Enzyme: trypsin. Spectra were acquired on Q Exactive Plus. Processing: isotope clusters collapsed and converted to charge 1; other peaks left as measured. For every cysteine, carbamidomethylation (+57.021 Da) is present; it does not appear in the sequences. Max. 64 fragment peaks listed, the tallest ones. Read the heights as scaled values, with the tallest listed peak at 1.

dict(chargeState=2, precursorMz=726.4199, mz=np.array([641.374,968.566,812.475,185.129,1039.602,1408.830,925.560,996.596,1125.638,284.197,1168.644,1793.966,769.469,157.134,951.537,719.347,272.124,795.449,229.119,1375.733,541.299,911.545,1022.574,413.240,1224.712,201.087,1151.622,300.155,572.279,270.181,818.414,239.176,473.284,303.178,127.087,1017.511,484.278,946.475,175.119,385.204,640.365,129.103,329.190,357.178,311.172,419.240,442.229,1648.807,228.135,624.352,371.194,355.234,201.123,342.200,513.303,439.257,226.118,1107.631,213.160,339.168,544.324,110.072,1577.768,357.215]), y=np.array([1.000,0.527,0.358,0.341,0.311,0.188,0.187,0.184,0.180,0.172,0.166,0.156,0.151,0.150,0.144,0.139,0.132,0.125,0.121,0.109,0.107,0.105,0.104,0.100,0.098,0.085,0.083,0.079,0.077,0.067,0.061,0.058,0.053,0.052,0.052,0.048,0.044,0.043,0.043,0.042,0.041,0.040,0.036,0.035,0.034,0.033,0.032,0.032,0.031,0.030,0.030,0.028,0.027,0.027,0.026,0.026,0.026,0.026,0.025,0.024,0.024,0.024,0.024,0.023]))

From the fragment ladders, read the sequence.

The neutral mass of the precursor (m/z 726.4199, 2+) is 1450.825 Da.

Reading from the C-terminal end, the y series starts at water plus a proton (19.018):
y1 175.119: +156.101 = R
y ion 303.178: +128.059 = maybe Q, or A + G; order not shown
y ion 473.284: +170.106 = maybe A + V, or G + L/I; order not shown
y ion 544.324: +71.040 = A
y ion 641.374: +97.050 = P
y ion 812.475: +171.101 = K(+43.01)
y ion 911.545: +99.070 = V
y ion 968.566: +57.021 = G
y ion 1039.602: +71.036 = A
y ion 1168.644: +129.042 = E
Spacing between the final y ion and MH+: 283.19 = residues not identified by this step

b ladder, starting at 1.007 for a proton, read from the N-terminus:
b2 185.129: +184.122 = maybe A + L/I; order not shown
b3 284.197: +99.068 = V
b4 413.240: +129.043 = E
b5 484.278: +71.038 = A
b6 541.299: +57.021 = G
b7 640.365: +99.066 = V

Putting the steps together: <gap 184.122>VEAGVK(carb)PA<gap 170.106><gap 128.059>R. This is not a full sequence.

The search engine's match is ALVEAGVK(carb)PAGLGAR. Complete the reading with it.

184.122 = AL (calculated 184.121)
170.106 = GL (calculated 170.106)
128.059 = GA (calculated 128.059)
Peptide mass: 1450.826 Da (calculated).

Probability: 0.90
Assignments: y1 at 175.12, y3 at 303.18, y5 at 473.28, y6 at 544.32, y7 at 641.37, y8 at 812.48, y9 at 911.55, y10 at 968.57, y11 at 1039.60, y12 at 1168.64, b2 at 185.13, b3 at 284.20, b4 at 413.24, b5 at 484.28, b6 at 541.30, b7 at 640.37, y7-NH3 at 624.35, y8-NH3 at 795.45, y10-NH3 at 951.54, y11-NH3 at 1022.57, y12-NH3 at 1151.62, a2 at 157.13, a6 at 513.30, EA internal at 201.09, VE-CO internal at 201.12, LV internal at 213.16, PAG internal at 226.12, AGV internal at 228.14, VE internal at 229.12, VEA internal at 300.16, VEAG internal at 357.18